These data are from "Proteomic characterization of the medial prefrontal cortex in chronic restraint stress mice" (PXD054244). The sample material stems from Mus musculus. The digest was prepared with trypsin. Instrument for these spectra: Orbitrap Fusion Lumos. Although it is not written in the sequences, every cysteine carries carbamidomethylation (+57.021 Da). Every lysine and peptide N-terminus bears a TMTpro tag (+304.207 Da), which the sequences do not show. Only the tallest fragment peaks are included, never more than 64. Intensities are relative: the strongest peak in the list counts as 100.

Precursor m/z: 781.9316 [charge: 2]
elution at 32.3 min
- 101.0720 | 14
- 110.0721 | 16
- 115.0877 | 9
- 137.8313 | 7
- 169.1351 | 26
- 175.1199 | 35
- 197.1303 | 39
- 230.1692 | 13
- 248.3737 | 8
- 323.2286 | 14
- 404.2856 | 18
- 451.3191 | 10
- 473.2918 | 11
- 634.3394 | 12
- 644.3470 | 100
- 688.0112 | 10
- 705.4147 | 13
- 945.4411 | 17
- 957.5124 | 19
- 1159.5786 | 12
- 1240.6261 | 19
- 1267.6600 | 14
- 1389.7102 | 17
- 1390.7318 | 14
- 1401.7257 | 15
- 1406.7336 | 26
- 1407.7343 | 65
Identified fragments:
175.1199 → y1
644.3470 → y6
957.5124 → y9
1159.5786 → y11
404.2856 → b1
705.4147 → b4
101.0720 → imm(Q)
Proposed sequence: VSDVVDGNIQGR
Estimated confidence: 0.99
Alternative assignments: none found
Molecular formula: C59[13C]7H112N18[15N]2O23 | Intensity explained: 37% | Cleavages seen: 5 of 11 | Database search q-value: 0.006 | Protein: Gasdermin-D (Gsdmd, Q9D8T2) | Organism: Mus musculus | Precursor neutral mass: 1561.849 Da